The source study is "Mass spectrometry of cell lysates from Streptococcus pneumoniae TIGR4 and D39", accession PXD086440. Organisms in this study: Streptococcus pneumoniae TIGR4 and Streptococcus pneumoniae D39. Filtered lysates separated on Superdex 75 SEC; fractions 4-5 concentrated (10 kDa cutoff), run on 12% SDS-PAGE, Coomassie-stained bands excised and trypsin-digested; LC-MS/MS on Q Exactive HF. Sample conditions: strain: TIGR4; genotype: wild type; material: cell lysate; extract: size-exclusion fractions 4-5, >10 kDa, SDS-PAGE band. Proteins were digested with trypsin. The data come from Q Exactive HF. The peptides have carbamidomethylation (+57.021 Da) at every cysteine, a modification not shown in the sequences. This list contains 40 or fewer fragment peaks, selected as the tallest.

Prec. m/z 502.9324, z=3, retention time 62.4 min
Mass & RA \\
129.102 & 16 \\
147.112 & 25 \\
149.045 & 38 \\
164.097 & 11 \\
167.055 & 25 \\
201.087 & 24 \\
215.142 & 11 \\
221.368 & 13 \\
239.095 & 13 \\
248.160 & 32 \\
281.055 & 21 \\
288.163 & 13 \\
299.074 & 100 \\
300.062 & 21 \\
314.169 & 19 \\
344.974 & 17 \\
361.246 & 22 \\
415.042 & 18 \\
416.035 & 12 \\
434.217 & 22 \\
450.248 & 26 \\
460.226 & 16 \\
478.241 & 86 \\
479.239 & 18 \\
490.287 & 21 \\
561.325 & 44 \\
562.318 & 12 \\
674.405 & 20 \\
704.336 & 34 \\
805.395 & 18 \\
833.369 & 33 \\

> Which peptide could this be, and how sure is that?
1. RGYTPEEIAELTK, very high

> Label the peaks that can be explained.
478.241 (b4) | 561.325 (y5) | 704.336 (b6) | 833.369 (b7) | 248.160 (y2) | 450.248 (a4) | 147.112 (y1) | 201.087 (int(AE)) | 361.246 (y3) | 490.287 (y4) | 674.405 (y6) | 314.169 (int(EIA)) | 460.226 (b4-H2O) | 129.102 (y1-H2O)